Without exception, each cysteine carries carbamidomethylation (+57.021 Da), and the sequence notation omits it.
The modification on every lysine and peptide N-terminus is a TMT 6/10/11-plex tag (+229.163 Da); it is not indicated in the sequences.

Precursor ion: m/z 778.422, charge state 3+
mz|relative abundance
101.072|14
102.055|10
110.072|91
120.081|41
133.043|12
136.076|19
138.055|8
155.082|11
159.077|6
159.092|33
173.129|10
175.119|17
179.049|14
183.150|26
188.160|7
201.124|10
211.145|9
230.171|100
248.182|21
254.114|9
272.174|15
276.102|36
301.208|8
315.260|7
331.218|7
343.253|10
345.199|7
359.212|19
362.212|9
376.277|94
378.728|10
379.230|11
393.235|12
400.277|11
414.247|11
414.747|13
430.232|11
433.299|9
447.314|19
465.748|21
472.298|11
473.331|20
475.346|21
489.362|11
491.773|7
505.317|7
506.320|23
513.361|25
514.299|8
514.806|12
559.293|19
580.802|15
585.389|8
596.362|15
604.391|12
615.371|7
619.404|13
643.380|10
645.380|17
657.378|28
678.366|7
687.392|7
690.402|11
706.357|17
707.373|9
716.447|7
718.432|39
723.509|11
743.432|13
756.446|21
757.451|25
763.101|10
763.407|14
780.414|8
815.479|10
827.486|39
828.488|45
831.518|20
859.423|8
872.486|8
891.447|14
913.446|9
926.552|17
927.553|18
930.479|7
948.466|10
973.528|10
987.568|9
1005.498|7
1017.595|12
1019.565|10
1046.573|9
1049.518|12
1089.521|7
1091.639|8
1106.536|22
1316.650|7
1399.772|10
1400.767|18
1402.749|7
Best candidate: EAEFGQGTGPIWLNEVK
Confidence: 0.99
Chemical formula: C101[13C]8H167N23[15N]2O31; Monoisotopic mass: 2332.2469 Da; Cleavages seen: 13 of 16; Source protein: Scavenger receptor cysteine-rich type 1 protein M130 (CD163, Q86VB7); Location: 981-997; Taxon: Homo sapiens; Neutral mass: 2332.244 Da
Peaks accounted for:
376.28,y1
475.35,y2
604.39,y3
718.43,y4
831.52,y5
1017.60,y6
359.21,b1
559.29,b3
706.36,b4
891.45,b6
948.47,b7
1049.52,b8
1106.54,b9
1089.52,b9-17
331.22,a1
678.37,a4
101.07,Q immonium
102.06,E immonium
120.08,F immonium
159.09,W immonium
230.17,intact tag

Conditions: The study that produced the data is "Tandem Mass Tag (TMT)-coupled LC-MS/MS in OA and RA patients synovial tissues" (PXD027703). Taxonomy: Homo sapiens. Quantitative proteomics comparing synovial tissue from rheumatoid arthritis and osteoarthritis patients undergoing joint replacement. Patient samples were pooled into three groups per disease, TMT-labelled, combined into one multiplex and fractionated by high pH reversed phase; each run is one fraction of the mixed sample. Sample details: run type: fraction series; material: synovial tissue; mixed groups: rheumatoid arthritis pools and osteoarthritis pools; extract: high pH reversed-phase peptide fraction. Enzymatic digestion was performed using trypsin. The fragmentation method was HCD, and the measurements were made on Q Exactive.